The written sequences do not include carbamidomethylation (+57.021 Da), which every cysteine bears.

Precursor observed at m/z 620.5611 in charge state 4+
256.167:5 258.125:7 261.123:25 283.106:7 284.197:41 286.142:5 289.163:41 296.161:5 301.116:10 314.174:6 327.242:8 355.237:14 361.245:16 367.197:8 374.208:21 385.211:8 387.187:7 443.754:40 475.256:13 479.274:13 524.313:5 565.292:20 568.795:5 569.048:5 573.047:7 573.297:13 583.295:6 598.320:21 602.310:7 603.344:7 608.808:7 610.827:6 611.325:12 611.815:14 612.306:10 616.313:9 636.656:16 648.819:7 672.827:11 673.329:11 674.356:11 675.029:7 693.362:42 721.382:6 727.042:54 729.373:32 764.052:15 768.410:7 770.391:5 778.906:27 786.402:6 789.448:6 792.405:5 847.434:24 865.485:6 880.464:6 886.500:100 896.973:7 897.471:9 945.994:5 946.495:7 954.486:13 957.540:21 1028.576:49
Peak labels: 289.163 -> y2+, 608.808 -> y10++, 672.827 -> y11++, 729.373 -> y12++, 778.906 -> y13++, 847.434 -> y14++, 565.292 -> y14+++, 896.973 -> y15++, 598.320 -> y15+++, 954.486 -> y16++, 636.656 -> y16+++, 674.356 -> y17+++, 693.362 -> y18+++, 727.042 -> y19+++, 301.116 -> b3+, 770.391 -> y13-NH3++, 283.106 -> b3-H2O+, 616.313 -> precursor-NH3++++, 286.142 -> int GLD, 385.211 -> int GLDV, 387.187 -> int TGLD, 673.329 -> y11++ iso1, 897.471 -> y15++ iso1
Putative IDs:
- DGQTGLDVHVLQGERELVEDNR: 0.99
Modified residues: none
Elemental formula: C102H167N33O39
Monoisotopic mass: 2478.2099 Da
Matched intensity: 41%
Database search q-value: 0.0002
Protein: Chaperone protein HscA homolog (hscA, Q1D2G2)

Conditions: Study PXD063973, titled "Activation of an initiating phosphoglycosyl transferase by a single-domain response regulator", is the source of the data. The biological material was derived from Myxococcus xanthus DK 1622. Experimental condition: strain: DK1622 background; material: cells. The protein sample was treated with trypsin for digestion. Note that the data were acquired on Orbitrap Exploris 480 with HCD fragmentation.